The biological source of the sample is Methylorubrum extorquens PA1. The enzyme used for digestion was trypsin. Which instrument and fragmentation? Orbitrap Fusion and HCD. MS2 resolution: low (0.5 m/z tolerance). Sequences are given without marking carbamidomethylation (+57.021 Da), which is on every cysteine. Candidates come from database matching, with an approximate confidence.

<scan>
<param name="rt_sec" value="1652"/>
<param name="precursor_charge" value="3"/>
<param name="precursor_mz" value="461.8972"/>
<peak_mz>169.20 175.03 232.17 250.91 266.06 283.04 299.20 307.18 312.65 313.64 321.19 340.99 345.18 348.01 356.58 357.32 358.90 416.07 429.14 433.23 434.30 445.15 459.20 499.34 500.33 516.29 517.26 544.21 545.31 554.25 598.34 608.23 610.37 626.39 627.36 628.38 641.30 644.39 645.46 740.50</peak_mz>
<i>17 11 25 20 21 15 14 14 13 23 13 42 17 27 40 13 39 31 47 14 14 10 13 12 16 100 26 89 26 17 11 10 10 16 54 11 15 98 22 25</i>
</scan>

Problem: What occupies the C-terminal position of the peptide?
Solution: Arginine [R].

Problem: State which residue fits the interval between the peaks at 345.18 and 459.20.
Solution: The residue matching the gap of 114.02 is asparagine (N), residue mass 114.04.

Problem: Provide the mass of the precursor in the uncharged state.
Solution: 1382.670 Da; that is (m/z − 1.00728) times 3.

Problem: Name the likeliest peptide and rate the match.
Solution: DYHQPVQGNLGR (confidence 0.99)

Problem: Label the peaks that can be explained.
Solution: {"175.03": "y1 +R", "232.17": "y2 +G", "345.18": "y3 +L", "459.20": "y4 +N", "516.29": "y5 +G", "644.39": "y6 +Q", "416.07": "b3 +DYH", "544.21": "b4 +Q", "641.30": "b5 +P", "321.19": "b5²⁺", "517.26": "y5 M+1", "545.31": "b4 M+1", "645.46": "y6 M+1"}